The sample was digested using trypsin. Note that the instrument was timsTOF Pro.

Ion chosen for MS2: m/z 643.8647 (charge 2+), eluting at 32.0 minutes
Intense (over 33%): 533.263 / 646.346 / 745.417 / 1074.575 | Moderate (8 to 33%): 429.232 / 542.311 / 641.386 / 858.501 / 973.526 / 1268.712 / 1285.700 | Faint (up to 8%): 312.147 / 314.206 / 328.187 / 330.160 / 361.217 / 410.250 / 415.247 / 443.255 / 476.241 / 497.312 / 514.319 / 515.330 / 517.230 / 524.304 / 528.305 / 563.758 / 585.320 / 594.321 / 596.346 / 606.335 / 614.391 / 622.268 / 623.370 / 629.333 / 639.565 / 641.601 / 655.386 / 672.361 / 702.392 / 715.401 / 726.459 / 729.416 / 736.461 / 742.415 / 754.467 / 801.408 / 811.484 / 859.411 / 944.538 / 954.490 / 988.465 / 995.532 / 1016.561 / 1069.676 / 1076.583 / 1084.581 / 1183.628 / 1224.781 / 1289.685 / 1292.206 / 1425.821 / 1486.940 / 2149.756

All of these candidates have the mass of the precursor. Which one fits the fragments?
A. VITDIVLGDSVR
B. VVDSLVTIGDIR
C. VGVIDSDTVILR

A, i.e. VITDIVLGDSVR.

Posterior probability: 0.99
Fragment ions: 361.22 -> y3 | 476.24 -> y4 | 533.26 -> y5 | 646.35 -> y6 | 745.42 -> y7 | 858.50 -> y8 | 973.53 -> y9 | 1074.58 -> y10 | 314.21 -> b3 | 429.23 -> b4 | 542.31 -> b5 | 641.39 -> b6 | 754.47 -> b7 | 811.48 -> b8 | 585.32 -> y11-H2O²⁺ | 524.30 -> b5-H2O | 623.37 -> b6-H2O | 736.46 -> b7-H2O | 995.53 -> b10-H2O | 514.32 -> a5 | 328.19 -> int DIV